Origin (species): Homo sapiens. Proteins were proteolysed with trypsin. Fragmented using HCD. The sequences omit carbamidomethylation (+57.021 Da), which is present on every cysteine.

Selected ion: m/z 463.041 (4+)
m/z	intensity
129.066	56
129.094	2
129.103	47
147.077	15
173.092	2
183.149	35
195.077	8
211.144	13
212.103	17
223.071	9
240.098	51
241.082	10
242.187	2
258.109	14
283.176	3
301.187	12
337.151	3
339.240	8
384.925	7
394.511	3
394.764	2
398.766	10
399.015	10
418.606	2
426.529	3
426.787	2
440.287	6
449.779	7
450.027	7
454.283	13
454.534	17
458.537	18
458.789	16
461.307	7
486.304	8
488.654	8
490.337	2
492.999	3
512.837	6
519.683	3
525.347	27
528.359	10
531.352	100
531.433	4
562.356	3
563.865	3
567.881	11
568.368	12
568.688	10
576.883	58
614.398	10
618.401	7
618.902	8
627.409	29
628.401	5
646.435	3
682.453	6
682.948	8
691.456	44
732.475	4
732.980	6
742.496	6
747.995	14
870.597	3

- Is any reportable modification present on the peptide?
  None to report.

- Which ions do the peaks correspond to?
  301.187: y3
486.304: y5
614.398: y6
742.496: y7
870.597: y8
528.359: y10^2
576.883: y11^2
384.925: y11^3
627.409: y12^2
418.606: y12^3
691.456: y13^2
461.307: y13^3
747.995: y14^2
531.352: y15^3
398.766: y15^4
258.109: b2
129.103: y1-H2O
283.176: y3-H2O
568.368: y11-NH3^2
618.401: y12-H2O^2
682.453: y13-H2O^2
682.948: y13-NH3^2
240.098: b2-H2O
241.082: b2-NH3
337.151: b3-H2O
458.537: p-H2O^4
458.789: p-NH3^4
183.149: PL-CO internal
211.144: PL internal
242.187: LK internal
339.240: PLK internal
440.287: PLKT internal
399.015: y15^4 13C
618.902: y12-H2O^2 13C

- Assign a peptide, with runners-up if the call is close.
  1. EQPLKTPGKKKKGKPGK 99%